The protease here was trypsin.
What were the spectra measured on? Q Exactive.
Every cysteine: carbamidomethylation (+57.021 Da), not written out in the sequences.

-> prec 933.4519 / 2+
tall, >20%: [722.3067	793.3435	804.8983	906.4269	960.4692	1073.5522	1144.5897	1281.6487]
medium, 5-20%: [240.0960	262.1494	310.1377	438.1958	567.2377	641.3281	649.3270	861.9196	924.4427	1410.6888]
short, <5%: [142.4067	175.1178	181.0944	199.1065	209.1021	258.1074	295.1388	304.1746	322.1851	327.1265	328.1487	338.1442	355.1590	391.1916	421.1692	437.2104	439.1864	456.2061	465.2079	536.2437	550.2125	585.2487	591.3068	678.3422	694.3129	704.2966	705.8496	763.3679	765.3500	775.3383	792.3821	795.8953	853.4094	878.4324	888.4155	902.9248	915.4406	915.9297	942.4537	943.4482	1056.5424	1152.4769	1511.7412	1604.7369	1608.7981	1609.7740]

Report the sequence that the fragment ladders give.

The precursor at m/z 933.4519 with charge 2+ has a neutral mass of 1864.889 Da.

y ions in order from the C-terminus, measured from water plus a proton (19.018):
y1 175.1178: +156.1000 = R
y2 262.1494: +87.0316 = S
y3 391.1916: +129.0422 = E
y5 591.3068: +200.1152 = tentatively L/I + S, or T + V, order unknown
y6 678.3422: +87.0354 = S
y7 792.3821: +114.0399 = N
y9 960.4692: +168.0871 = tentatively A + P, order unknown
y10 1073.5522: +113.0830 = L/I
y11 1144.5897: +71.0375 = A
y12 1281.6487: +137.0590 = H
y13 1410.6888: +129.0401 = E
y14 1511.7412: +101.0524 = T
y15 1608.7981: +97.0569 = P
From the final y ion to the whole peptide (MH+): 257.10 = tentatively A + W, or C(+57.02) + P, or E + Q, order unknown

The b ions, taken from the N-terminus, build up from a proton (1.007):
b2 258.1074: +257.1001 = tentatively A + W, or C(+57.02) + P, or E + Q, order unknown
b3 355.1590: +97.0516 = P
b4 456.2061: +101.0471 = T
b5 585.2487: +129.0426 = E
b6 722.3067: +137.0580 = H
b7 793.3435: +71.0368 = A
b8 906.4269: +113.0834 = L/I
b ion 1604.7369: +698.3100 = an unread stretch
What remains between the final b ion and the whole peptide (MH+, less water)? 243.15 = tentatively R + S, order unknown

So far the sequence reads {257.1001}PTEHAL{168.0871}NS{200.1152}ESR, with masses in place of the unread parts. I and L are not distinguished.

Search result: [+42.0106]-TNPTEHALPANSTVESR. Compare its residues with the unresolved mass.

[+42.0106]-TN accounts for the 257.1001 gap (calc. 257.101).
PA accounts for the 168.0871 gap (calc. 168.090).
TV accounts for the 200.1152 gap (calc. 200.116).
Total: 1864.892 Da calculated, 1864.889 Da from the precursor.

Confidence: 0.99
Fragment matches:
- 175.1178: y1
- 181.0944: internal-PT-H2O
- 199.1065: internal-PT
- 209.1021: internal-HA
- 240.0960: b2-H2O
- 258.1074: b2
- 262.1494: y2
- 310.1377: internal-PTE-H2O
- 322.1851: internal-HAL
- 328.1487: internal-PTE
- 338.1442: internal-EHA
- 355.1590: b3
- 391.1916: y3
- 438.1958: b4-H2O
- 456.2061: b4
- 465.2079: internal-PTEH
- 536.2437: internal-PTEHA
- 567.2377: b5-H2O
- 585.2487: b5
- 591.3068: y5
- 641.3281: y12²⁺
- 649.3270: internal-PTEHAL
- 678.3422: y6
- 694.3129: a6
- 704.2966: b6-H2O
- 705.8496: y13²⁺
- 722.3067: b6
- 765.3500: a7
- 775.3383: b7-H2O
- 792.3821: y7
- 793.3435: b7
- 795.8953: y15-H2O²⁺
- 804.8983: y15²⁺
- 853.4094: y16-NH3²⁺
- 861.9196: y16²⁺
- 878.4324: a8
- 888.4155: b8-H2O
- 906.4269: b8
- 924.4427: p-H2O²⁺
- 942.4537: y9-H2O
- 943.4482: y9-NH3
- 960.4692: y9
- 1073.5522: y10
- 1144.5897: y11
- 1281.6487: y12
- 1410.6888: y13
- 1511.7412: y14
- 1604.7369: b15
- 1608.7981: y15